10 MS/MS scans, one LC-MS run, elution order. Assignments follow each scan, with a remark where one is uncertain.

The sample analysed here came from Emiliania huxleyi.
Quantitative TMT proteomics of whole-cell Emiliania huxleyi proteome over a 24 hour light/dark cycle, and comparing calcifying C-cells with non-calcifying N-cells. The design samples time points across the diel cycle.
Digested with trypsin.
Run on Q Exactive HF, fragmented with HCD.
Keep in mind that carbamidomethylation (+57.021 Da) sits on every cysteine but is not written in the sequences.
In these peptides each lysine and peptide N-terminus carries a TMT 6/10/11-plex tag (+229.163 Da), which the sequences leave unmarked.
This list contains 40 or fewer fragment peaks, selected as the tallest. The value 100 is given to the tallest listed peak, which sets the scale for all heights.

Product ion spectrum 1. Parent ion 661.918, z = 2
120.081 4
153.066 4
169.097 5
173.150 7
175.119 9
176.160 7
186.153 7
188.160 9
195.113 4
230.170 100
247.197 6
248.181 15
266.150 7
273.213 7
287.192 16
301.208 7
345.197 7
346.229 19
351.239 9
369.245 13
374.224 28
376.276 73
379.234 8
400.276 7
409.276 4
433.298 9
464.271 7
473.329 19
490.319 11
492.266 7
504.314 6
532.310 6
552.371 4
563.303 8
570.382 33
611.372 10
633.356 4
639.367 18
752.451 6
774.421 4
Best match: GSPPAIPPK at M+1 (99%)
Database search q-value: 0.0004
Peak assignments: cleaved tag at 230.170, y1 at 376.276, y3 at 570.382, b2 at 374.224, y2 at 473.329, a2 at 346.229, b5 at 639.367, b1 at 287.192, y5-NH3^2+ at 369.245, a5 at 611.372, int PPAI at 379.234, int PPA at 266.150, b6 at 752.451, int PA at 169.097, int PP at 195.113, y3-H2O at 552.371

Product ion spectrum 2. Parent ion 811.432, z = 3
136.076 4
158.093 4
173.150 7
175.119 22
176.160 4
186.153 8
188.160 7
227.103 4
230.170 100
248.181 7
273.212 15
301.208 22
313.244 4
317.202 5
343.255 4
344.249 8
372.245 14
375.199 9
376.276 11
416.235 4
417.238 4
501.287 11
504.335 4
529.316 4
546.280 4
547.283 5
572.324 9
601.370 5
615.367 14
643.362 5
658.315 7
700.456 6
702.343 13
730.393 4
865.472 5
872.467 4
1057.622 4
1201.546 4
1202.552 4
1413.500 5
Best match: AAEAASAAKPWTDTPEAER at M+2 (99%)
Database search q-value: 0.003
Peak assignments: cleaved tag at 230.170, y1 at 175.119, b1 at 301.208, a1 at 273.212, b2 at 372.245, b9^2+ at 615.367, y6 at 702.343, b3 at 501.287, b4 at 572.324, y3 at 375.199, a2 at 344.249, b5 at 643.362, y1-NH3 at 158.093, b8 at 872.467, b6 at 730.393, int PE at 227.103, y10 isotope at 1202.552, y10 at 1201.546

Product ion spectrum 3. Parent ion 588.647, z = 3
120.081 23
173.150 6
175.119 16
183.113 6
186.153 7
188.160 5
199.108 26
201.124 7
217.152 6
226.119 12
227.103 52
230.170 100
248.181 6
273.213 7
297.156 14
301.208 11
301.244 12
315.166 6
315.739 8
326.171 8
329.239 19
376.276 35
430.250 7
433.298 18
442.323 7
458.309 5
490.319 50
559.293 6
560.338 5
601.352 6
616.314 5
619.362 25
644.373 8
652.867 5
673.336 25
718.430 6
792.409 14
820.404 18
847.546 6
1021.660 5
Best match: AEEGGFPEVEGGK (99%)
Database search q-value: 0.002
Peak assignments: cleaved tag at 230.170, int PE at 227.103, y3 at 490.319, y1 at 376.276, int PE-CO at 199.108, y4 at 619.362, b5 at 673.336, immonium F at 120.081, b6 at 820.404, y2 at 433.298, a6 at 792.409, b1 at 301.208, int PEV at 326.171, b2 at 430.250, a1 at 273.213, y4-H2O at 601.352, y5 at 718.430, y2^2+ at 217.152, b3 at 559.293, b4 at 616.314

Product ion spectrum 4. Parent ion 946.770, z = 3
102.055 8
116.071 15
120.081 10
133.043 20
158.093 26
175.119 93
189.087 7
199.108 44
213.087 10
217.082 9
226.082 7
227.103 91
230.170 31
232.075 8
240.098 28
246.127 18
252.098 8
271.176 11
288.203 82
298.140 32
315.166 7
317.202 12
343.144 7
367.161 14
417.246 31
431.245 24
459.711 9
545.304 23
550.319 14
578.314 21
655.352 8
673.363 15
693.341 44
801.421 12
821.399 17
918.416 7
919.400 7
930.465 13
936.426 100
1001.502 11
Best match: SNFDQDPEACLSENAEQQQELR at M+1 (99%)
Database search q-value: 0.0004
Peak assignments: b6 at 936.426, y1 at 175.119, int PE at 227.103, y2 at 288.203, int PE-CO at 199.108, b4 at 693.341, int PEA at 298.140, y3 at 417.246, cleaved tag at 230.170, y1-NH3 at 158.093, b2 at 431.245, y4 at 545.304, b3 at 578.314, immonium C(cam) at 133.043, b5 at 821.399, y5 at 673.363, a3 at 550.319, y7 at 930.465, b1 at 317.202, y6 at 801.421, y8 at 1001.502, y2-NH3 at 271.176, int DP at 213.087, immonium F at 120.081, int SE at 217.082, int AC at 232.075, immonium E at 102.055, y5-H2O at 655.352, b6-H2O at 918.416, b6-NH3 at 919.400, int SE-CO at 189.087

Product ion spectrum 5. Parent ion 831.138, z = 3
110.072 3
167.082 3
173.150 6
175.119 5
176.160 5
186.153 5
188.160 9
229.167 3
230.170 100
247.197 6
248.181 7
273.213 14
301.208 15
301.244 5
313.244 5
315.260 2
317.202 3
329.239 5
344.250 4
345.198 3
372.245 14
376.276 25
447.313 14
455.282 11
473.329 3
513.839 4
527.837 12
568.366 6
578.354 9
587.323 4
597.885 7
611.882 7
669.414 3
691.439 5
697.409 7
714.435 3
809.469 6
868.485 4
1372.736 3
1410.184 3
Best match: AAM[+15.9949]LEKPAPSAEELMAK at M+1 (90%)
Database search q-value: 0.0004
Peak assignments: cleaved tag at 230.170, y1 at 376.276, b1 at 301.208, a1 at 273.213, y2 at 447.313, b2 at 372.245, b3-CH4SO at 455.282, y3 at 578.354, b5-CH4SO at 697.409, p-CH4SO^3+ at 809.469, b4-CH4SO at 568.366, y4 at 691.439, a2 at 344.250, y11 at 1372.736

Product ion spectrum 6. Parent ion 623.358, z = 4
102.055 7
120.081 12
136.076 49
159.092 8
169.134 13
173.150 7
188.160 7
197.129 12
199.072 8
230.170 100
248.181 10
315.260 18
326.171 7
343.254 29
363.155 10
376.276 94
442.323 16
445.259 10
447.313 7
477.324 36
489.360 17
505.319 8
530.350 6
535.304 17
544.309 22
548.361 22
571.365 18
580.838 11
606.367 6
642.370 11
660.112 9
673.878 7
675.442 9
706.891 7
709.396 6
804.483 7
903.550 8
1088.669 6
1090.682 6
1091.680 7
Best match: RGEFGLPTPVESSELLATK at M+1 (90%)
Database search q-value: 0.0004
Peak assignments: cleaved tag at 230.170, y1 at 376.276, y2 at 477.324, y3 at 548.361, b8^2+ at 544.309, b8-H2O^2+ at 535.304, immonium F at 120.081, b10^2+ at 642.370, b6^2+ at 445.259, b11^2+ at 706.891, int PVE at 326.171, immonium E at 102.055, y3-H2O at 530.350

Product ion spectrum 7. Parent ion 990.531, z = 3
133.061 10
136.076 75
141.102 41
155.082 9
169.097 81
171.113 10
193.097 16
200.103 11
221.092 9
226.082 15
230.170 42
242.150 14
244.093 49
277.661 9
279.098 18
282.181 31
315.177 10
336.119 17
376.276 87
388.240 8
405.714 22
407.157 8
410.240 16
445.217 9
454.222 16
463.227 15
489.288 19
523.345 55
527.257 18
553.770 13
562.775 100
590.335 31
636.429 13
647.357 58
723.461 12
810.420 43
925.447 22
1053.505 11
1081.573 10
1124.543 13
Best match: GTTTGYDQAVALPALQAGGDESLFK at M+1 (99%)
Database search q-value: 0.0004
Peak assignments: y1 at 376.276, int PA at 169.097, immonium Y at 136.076, b5 at 647.357, y2 at 523.345, int DQ at 244.093, b6 at 810.420, cleaved tag at 230.170, int PA-CO at 141.102, b4 at 590.335, int ALP at 282.181, b7 at 925.447, b3 at 489.288, int YD at 279.098, int GYD at 336.119, int PALQ at 410.240, int GY-CO at 193.097, int LQ at 242.150, y3 at 636.429, b9 at 1124.543, y4 at 723.461, b8 at 1053.505, int QA at 200.103, y8 at 1081.573, int AV at 171.113, int GY at 221.092, b2 at 388.240, int YDQ at 407.157

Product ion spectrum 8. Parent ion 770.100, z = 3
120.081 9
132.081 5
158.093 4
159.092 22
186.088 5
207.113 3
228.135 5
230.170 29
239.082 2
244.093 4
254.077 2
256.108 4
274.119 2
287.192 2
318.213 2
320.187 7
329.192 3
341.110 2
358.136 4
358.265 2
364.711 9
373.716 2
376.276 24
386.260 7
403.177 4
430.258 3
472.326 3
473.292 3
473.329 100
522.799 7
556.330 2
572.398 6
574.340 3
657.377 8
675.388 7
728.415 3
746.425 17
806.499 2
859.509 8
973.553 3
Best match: GVSTTALNAGDVWSFVPK at M+1 (99%)
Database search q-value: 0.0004
Peak assignments: y2 at 473.329, cleaved tag at 230.170, y1 at 376.276, immonium W at 159.092, b6 at 746.425, immonium F at 120.081, b7 at 859.509, b5-H2O at 657.377, b5 at 675.388, b2 at 386.260, y3 at 572.398, int LN at 228.135, int NA at 186.088, int NA-CO at 158.093, int NAGD at 358.136, int WS-H2O at 256.108, int AGD at 244.093, b4 at 574.340, b6-H2O at 728.415, b8 at 973.553, b3 at 473.292, a2 at 358.265, b1 at 287.192, int WS at 274.119, y5 at 806.499, b4-H2O at 556.330

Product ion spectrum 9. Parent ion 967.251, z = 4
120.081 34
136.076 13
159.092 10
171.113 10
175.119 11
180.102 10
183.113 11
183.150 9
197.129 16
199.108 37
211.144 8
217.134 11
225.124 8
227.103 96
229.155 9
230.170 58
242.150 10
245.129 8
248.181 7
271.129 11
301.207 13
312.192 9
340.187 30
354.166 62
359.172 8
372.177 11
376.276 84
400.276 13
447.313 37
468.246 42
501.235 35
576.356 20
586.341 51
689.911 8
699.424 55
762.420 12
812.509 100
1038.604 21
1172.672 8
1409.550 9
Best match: AVADLLPEIQVVAGDPFNSSPTDFELM[+15.9949]GEEAK at M+2 (85%); or other (15%)
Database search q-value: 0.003
Peak assignments: b6 at 812.509, int PE at 227.103, y1 at 376.276, cleaved tag at 230.170, b5 at 699.424, b4 at 586.341, int PEIQ at 468.246, y2 at 447.313, int PT at 199.108, immonium F at 120.081, int LPE at 340.187, b8 at 1038.604, y3 at 576.356, b1 at 301.207, b2 at 400.276, y5 at 762.420, int PF-CO at 217.134, int IQ at 242.150, int VA at 171.113, int LP-CO at 183.150, int PF at 245.129, int LP at 211.144, int PFN at 359.172

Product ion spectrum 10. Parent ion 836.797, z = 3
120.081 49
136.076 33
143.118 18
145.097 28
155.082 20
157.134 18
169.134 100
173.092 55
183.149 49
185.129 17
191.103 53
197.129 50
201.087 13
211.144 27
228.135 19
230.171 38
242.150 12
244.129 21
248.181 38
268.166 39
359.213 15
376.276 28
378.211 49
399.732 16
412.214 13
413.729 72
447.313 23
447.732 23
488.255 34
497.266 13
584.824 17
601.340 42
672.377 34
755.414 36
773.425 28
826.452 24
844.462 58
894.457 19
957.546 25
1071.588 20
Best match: AYDPFAVAIADEVIAGLDAK at M+1 (45%); or other (55%)
Peak assignments: immonium F at 120.081, cleaved tag at 230.171, immonium Y at 136.076, y1 at 376.276, y2 at 447.313, b6 at 894.457